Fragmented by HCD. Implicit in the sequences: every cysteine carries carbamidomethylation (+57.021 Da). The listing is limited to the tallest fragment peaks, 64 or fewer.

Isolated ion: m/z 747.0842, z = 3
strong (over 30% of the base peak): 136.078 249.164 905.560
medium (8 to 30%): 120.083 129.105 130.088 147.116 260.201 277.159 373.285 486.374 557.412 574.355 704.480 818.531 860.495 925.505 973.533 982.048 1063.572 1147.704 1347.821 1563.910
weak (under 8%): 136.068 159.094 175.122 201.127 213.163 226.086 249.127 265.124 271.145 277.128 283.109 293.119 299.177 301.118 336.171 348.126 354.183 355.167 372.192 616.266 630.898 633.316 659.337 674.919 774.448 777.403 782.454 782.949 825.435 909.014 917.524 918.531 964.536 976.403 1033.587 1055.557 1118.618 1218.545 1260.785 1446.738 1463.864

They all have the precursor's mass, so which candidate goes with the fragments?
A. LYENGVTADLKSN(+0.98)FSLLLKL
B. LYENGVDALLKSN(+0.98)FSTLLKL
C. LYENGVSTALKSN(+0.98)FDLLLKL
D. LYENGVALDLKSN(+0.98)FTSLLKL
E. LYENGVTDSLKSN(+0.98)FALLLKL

E, which is LYENGVTDSLKSN(+0.98)FALLLKL.

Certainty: 0.99
Assignments: 120.08 is F immonium; 136.08 is Y immonium; 249.16 is a2; 260.20 is y2; 277.16 is b2; 373.29 is y3; 486.37 is y4; 574.36 is y10²⁺; 630.90 is y11²⁺; 782.45 is y14²⁺; 782.95 is y14²⁺+i; 860.50 is y16²⁺; 909.01 is y17-NH3²⁺; 917.52 is y17²⁺; 973.53 is y18-NH3²⁺; 982.05 is y18²⁺; 1063.57 is y19²⁺; 1147.70 is y10; 1260.79 is y11; 1347.82 is y12; 1563.91 is y14